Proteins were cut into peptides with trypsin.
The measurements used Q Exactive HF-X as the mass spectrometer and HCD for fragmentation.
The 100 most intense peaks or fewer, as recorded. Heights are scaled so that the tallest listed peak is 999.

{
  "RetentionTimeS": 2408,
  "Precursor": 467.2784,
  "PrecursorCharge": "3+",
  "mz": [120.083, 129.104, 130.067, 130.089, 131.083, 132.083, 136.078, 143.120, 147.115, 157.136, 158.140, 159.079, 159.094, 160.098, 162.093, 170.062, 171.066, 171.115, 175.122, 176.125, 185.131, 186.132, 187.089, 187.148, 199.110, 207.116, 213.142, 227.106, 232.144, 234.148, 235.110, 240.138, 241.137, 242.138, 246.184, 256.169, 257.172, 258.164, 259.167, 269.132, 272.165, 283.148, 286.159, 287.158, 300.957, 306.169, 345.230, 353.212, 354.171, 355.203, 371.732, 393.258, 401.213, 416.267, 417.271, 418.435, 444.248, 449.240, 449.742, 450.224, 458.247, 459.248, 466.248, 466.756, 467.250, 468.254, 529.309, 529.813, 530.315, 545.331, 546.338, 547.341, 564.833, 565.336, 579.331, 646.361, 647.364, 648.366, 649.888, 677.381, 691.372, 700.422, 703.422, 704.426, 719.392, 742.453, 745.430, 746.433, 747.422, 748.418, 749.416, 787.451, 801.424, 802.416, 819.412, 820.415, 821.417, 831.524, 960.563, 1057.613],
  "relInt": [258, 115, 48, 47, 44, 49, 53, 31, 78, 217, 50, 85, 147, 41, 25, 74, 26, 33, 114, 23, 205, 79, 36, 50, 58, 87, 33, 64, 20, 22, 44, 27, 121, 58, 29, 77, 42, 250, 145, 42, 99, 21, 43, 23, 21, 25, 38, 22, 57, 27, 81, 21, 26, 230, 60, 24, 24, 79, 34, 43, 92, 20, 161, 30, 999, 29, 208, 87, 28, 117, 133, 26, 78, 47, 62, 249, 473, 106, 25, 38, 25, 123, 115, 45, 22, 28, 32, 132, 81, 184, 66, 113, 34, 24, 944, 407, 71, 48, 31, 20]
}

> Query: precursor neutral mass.
1398.813 Da, obtained as 3 × (m/z − 1.00728).

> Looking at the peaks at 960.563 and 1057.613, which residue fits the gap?
The gap comes to 97.050. The residue that fits is proline (P), residue mass 97.053.

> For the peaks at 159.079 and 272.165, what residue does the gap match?
The observed gap, 113.086, agrees with the residue mass of leucine or isoleucine (L/I), 113.084.

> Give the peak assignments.
* 147.115 = y1 +K
* 246.184 = y2 +V
* 393.258 = y3 +F
* 703.422 = y6 +PNV
* 831.524 = y7 +K
* 416.267 = y7^2
* 960.563 = y8 +E
* 1057.613 = y9 +P
* 529.309 = y9^2
* 564.833 = y10^2 +A
* 649.888 = y12^2 +GL
* 159.079 = b2 +TG
* 272.165 = b3 +L
* 129.104 = y1-H2O
* 130.089 = y1-NH3
* 131.083 = a2
* 120.083 = immonium F
* 529.813 = y9^2 isotope
* 530.315 = y9^2 2nd isotope
* 565.336 = y10^2 isotope
* 704.426 = y6 isotope

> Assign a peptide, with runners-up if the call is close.
TGLAPEKPNVFVK (prob. 0.99)

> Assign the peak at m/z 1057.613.
What appears at m/z 1057.613 is y9, namely the last 9 residues (PEKPNVFVK), charge 1+.

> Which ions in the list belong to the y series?
y1, y2, y3, y6, y7, y8, y9, y10 and y12.

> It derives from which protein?
Carbamoyl phosphate synthase large chain (pyrAB, A0A2X0QH14, Brochothrix thermosphacta), residues 872 to 884 (other genes whose proteins hold it: 1).

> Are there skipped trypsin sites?
It has none.